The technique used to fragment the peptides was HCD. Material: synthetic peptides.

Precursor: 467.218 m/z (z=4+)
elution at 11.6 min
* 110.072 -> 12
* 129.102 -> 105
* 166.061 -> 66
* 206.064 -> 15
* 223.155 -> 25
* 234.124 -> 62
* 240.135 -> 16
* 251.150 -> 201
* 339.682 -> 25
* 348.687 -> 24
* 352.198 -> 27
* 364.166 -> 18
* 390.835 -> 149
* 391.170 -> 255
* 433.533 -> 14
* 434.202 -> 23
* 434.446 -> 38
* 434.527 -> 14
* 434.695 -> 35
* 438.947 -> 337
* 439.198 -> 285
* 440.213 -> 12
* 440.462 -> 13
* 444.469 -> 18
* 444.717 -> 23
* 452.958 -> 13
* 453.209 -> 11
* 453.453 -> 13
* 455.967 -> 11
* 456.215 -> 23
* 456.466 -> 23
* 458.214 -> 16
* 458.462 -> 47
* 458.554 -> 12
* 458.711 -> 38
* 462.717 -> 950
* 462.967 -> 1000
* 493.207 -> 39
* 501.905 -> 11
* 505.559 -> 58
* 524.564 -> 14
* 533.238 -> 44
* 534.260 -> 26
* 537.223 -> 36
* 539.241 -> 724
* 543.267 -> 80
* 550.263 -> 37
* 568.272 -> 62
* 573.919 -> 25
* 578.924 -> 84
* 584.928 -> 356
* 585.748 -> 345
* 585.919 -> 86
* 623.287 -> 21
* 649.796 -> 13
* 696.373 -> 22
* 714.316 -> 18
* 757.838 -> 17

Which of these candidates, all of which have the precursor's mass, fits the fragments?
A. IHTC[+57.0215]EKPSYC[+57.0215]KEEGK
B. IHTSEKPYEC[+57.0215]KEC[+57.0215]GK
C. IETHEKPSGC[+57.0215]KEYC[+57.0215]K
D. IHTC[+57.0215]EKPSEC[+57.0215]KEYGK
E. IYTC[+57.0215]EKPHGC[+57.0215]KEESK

B
b and y ions matched in the spectrum: 7 for A, 22 for B, 2 for C, 7 for D and 3 for E.

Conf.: 0.99
Explained peaks: y3 +C[+57.0215]GK 364.166, y4 +E 493.207, y6++ +C[+57.0215]K 391.170, y8++ +YE 537.223, y9++ +P 585.748, y9+++ 390.835, y10++ +K 649.796, y10+++ 433.533, y11++ +E 714.316, y12++ +S 757.838, y12+++ 505.559, y13+++ +T 539.241, y14+++ +H 584.928, y14++++ 438.947, b2 +IH 251.150, b3 +T 352.198, b5 +SE 568.272, b6 +K 696.373, b6++ 348.687, b9++ +PYE 543.267, b10++ +C[+57.0215] 623.287, b11+++ +K 458.554, b14+++ +EC[+57.0215]G 573.919, y1-H2O 129.102, b5-H2O 550.263, b6-H2O++ 339.682, b9-H2O++ 534.260, a2 223.155, precursor-H2O++++ 462.717, Imm-H 110.072, y14++++ isotope 439.198, precursor-H2O++++ isotope 462.967